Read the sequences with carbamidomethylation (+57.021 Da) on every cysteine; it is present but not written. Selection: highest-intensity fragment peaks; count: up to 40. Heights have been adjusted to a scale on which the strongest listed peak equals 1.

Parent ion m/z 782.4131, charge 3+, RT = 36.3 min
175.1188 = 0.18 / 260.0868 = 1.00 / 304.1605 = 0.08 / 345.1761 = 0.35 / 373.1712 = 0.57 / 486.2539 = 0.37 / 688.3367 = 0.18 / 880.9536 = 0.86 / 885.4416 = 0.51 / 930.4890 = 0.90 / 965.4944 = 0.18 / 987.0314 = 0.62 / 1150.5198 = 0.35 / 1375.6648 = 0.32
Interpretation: SGDILVGKVTPKGETELTSEER
Probability correct: 90%
Could also be: none found
Modified residues: none
Theoretical neutral mass: 2344.2122 Da
Intensity explained: 89%
Backbone bonds with an ion: 8 of 21
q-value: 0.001
Fragment annotation:
175.1188 = 0.18 (y1) / 260.0868 = 1.00 (b3) / 304.1605 = 0.08 (y2) / 345.1761 = 0.35 (a4) / 373.1712 = 0.57 (b4) / 486.2539 = 0.37 (b5) / 688.3367 = 0.18 (y12++) / 880.9536 = 0.86 (y16++) / 885.4416 = 0.51 (?) / 930.4890 = 0.90 (y17++) / 965.4944 = 0.18 (?) / 987.0314 = 0.62 (y18++) / 1150.5198 = 0.35 (y10) / 1375.6648 = 0.32 (y12)

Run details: Sample details: organism: Homo sapiens; material: dental calculus (ancient). The digestion used trypsin. Data were collected on Q Exactive HF.